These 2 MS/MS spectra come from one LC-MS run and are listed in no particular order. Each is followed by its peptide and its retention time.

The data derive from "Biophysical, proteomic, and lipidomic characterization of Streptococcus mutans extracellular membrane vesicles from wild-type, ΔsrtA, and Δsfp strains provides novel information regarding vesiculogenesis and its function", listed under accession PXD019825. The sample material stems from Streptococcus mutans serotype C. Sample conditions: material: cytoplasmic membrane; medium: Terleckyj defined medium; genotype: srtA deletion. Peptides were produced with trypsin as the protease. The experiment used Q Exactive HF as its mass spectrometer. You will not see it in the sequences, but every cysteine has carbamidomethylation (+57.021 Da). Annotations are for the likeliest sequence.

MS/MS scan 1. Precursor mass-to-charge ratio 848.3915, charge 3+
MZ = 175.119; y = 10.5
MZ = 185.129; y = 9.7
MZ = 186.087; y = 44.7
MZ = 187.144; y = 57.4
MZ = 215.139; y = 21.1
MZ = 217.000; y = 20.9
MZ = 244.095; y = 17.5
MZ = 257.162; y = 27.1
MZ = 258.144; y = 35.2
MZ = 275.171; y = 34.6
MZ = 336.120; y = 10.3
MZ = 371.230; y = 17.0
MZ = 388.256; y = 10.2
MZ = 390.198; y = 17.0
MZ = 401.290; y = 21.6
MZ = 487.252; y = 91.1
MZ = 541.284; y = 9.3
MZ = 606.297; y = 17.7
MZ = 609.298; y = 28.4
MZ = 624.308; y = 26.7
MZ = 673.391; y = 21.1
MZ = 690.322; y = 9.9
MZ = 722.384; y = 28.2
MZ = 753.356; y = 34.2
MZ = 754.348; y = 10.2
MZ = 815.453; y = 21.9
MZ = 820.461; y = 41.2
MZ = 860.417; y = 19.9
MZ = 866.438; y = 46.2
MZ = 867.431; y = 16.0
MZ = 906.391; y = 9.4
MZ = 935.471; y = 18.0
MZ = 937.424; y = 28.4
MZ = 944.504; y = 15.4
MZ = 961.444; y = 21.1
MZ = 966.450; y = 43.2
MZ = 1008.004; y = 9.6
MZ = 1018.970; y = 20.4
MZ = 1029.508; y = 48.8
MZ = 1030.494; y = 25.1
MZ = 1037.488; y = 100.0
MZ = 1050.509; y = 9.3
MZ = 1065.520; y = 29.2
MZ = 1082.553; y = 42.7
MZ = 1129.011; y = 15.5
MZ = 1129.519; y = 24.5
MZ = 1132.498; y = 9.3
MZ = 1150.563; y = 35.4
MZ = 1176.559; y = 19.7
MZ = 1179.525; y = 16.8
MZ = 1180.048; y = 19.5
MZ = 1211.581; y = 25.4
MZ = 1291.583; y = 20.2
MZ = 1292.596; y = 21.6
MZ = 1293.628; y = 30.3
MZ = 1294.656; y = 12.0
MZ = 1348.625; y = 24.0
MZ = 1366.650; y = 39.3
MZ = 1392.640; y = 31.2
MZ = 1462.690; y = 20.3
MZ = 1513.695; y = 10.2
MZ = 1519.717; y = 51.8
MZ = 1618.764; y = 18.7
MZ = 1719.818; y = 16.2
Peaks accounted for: 388.26 (y3 +QLK), 673.39 (y6 +GLD), 820.46 (y7 +F), 935.47 (y8 +D), 1082.55 (y9 +F), 1211.58 (y10 +E), 606.30 (y10(2+)), 1462.69 (y12 +NH), 1519.72 (y13 +G), 1618.76 (y14 +V), 1719.82 (y15 +T), 860.42 (y15(2+)), 961.44 (y17(2+) +AM), 1018.97 (y18(2+) +D), 1129.01 (y20(2+) +GY), 1179.53 (y21(2+) +T), 186.09 (b2 +NA), 371.23 (y3-NH3), 1065.52 (y9-NH3), 258.14 (internal-TVG), 336.12 (internal-GYD), 1129.52 (y20(2+) M+1)
Ranked matches:
* NATGYDAMTVGNHEFDFGLDQLK (0.90)
* NATGYDAMTVGNHEFDFGLDLQK (0.05)
tR = 96.9 min

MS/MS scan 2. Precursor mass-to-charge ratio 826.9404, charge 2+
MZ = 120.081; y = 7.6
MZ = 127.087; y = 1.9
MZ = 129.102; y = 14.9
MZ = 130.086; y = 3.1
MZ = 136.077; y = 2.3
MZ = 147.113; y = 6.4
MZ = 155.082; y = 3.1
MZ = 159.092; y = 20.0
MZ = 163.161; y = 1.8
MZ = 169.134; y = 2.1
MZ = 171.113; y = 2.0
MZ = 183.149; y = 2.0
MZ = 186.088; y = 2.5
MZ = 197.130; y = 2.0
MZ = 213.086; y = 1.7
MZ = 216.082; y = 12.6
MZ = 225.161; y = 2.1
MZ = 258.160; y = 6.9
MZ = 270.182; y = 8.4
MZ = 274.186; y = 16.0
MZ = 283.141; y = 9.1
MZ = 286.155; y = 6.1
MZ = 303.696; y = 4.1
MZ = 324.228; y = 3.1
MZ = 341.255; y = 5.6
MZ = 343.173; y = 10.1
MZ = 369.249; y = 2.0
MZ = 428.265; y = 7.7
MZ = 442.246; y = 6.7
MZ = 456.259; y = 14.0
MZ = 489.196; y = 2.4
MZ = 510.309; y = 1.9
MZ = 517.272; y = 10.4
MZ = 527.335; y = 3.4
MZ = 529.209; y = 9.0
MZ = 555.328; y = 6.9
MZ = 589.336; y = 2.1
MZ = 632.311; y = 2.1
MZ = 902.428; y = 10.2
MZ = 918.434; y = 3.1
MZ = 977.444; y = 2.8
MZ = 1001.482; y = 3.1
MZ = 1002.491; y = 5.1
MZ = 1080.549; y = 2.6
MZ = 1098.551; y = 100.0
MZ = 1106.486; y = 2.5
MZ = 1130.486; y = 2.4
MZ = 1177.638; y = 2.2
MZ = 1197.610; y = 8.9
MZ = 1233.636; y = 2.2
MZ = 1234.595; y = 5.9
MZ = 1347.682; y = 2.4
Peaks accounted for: 274.19 (y2 +VR), 517.27 (y4 +QD), 632.31 (y5 +D), 902.43 (y9), 1001.48 (y10 +V), 1098.55 (y11 +P), 1197.61 (y12 +V), 171.11 (b2 +LG), 270.18 (b3 +V), 456.26 (b4 +W), 555.33 (b5 +V), 1080.55 (y11-H2O), 428.27 (a4), 527.34 (a5), 258.16 (internal-VW-CO), 286.16 (internal-VW), 343.17 (internal-GVW), 442.25 (internal-GVWV), 159.09 (imm(W))
Ranked matches:
* LGVWVPVGAAADQDVR (0.99)
tR = 80.2 min